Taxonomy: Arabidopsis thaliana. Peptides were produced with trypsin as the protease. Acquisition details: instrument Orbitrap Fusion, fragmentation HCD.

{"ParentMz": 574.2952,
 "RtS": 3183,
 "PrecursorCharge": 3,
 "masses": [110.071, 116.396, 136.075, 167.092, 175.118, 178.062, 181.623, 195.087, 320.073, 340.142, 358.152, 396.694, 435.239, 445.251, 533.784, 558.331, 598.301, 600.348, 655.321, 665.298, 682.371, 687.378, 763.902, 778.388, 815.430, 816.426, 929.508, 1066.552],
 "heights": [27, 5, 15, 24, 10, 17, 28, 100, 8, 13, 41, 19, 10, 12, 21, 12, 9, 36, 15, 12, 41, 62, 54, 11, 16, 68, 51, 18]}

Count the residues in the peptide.
Length: 15 residues.

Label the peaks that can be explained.
175.118 y(1)+, 600.348 y(5)+, 687.378 y(6)+, 816.426 y(7)+, 929.508 y(8)+, 1066.552 y(9)+, 533.784 y(9)++, 682.371 y(12)++, 763.902 y(13)++, 195.087 b(2)+, 358.152 b(3)+, 655.321 b(6)+, 396.694 b(7)++, 340.142 b(3)-H2O+, 167.092 a(2)+, 435.239 internal-PSLH, 110.071 imm H, 136.075 imm Y

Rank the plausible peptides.
GHYPSLHLESPTQVR [99%]

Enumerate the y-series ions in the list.
y1, y5, y6, y7, y8, y9, y12 and y13.

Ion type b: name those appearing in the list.
b2, b3, b6 and b7.

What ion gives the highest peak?
m/z 195.087 is due to b(2)+, that is, the first 2 residues (GH), charge 1+.

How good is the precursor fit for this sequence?
Taking 574.2970 as the calculated m/z, the error equals -3.2 ppm.